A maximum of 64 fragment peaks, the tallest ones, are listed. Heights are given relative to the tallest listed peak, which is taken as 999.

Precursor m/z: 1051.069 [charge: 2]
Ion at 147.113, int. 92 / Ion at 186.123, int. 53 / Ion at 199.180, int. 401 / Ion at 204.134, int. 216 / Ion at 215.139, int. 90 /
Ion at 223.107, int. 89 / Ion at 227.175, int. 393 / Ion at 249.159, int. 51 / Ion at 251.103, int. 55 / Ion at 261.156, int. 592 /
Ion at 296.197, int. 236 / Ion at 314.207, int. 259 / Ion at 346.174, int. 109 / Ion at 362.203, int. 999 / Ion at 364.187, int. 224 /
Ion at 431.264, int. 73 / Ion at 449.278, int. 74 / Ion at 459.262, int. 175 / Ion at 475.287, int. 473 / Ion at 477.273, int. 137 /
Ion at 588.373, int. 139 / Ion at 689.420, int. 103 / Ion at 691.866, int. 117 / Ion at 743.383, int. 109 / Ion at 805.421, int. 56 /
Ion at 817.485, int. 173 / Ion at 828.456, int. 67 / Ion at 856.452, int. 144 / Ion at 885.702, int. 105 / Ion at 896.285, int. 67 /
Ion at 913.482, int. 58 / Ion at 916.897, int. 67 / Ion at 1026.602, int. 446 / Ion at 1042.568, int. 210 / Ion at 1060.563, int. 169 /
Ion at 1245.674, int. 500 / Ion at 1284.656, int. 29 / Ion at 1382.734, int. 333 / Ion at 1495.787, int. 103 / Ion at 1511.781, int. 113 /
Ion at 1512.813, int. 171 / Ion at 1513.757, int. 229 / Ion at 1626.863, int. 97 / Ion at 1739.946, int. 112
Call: ILSYIEHGKNEGATLLTGGK
Posterior probability: 99%
Calculated monoisotopic mass: 2100.1215 Da
Cleavages seen: 16 of 19
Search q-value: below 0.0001
Order taken from the database: N10-E11, G12-A13
Assigned peaks: 147.113 y1 | 186.123 y2-18 | 199.180 a2 | 204.134 y2 | 215.139 int(TL) | 223.107 int(SY-28) | 227.175 b2 | 251.103 int(SY) | 261.156 y3 | 296.197 b3-18 | 314.207 b3 | 346.174 int(LSY-18) | 362.203 y4 | 364.187 int(LSY) | 449.278 a4 | 459.262 b4-18 | 475.287 y5 | 477.273 b4 | 588.373 y6 | 689.420 y7 | 691.866 y14^2 | 805.421 b15-17^2 | 817.485 y9 | 828.456 a7 | 856.452 b7 | 913.482 b8 | 1042.568 precursor-17^2 | 1060.563 y11 | 1245.674 y13 | 1284.656 b11 | 1382.734 y14 | 1511.781 y15 | 1513.757 b14 | 1626.863 b15 | 1739.946 b16

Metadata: The sample is from Arabidopsis thaliana. Sample details: strain: Col-0; material: roots; treatment: naphthyl acetic acid; dose: 5 µM; time: 3 days after treatment (17 days growth); medium: 0.3x Murashige and Skoog, 1% sucrose, liquid; extract: anti-GFP co-immunoprecipitation of crosslinked microsomes. The proteins had been digested by trypsin. MS instrument: Q Exactive.